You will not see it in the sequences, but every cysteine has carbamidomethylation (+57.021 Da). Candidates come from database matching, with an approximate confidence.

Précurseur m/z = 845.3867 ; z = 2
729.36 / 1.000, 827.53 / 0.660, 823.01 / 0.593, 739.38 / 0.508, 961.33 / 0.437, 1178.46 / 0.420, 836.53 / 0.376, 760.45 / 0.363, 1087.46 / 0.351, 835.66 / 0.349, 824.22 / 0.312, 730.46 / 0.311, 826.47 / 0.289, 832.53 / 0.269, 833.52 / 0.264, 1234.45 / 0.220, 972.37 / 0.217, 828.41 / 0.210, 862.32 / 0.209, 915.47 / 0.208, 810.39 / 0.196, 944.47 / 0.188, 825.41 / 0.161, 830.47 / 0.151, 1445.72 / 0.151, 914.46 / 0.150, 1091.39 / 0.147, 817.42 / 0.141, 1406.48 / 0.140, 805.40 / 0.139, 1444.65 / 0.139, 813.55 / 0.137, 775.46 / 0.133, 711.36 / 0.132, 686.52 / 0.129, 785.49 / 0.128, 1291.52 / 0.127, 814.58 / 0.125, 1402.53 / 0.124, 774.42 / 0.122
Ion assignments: y6-H2O at 711.36, y6 at 729.36, y6 iso1 at 730.46, y13(2+) at 760.45, parent-H2O(2+) at 836.53, b9 at 961.33, y8 at 972.37, y9 at 1087.46, y10 at 1234.45, b13 at 1402.53, y12 at 1406.48
Top hit: GLLGDFDENPDNDLR (secure, 99%)
Modified residues: none
Elemental formula: C71H108N20O28
Precursor error: -3.2 ppm
Intensity explained: 35%
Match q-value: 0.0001
Observed mass: 1688.759 Da

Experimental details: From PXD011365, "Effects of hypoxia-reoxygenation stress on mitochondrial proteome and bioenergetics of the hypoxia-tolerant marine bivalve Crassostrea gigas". The sample was sourced from Magallana gigas. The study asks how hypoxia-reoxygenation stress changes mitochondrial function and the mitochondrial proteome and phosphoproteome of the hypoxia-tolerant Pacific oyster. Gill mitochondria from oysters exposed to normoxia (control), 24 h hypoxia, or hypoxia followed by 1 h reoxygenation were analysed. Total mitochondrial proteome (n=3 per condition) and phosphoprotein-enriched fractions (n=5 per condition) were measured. For digestion, trypsin was used. Fragments were measured at unit resolution, so match them within 0.5 m/z.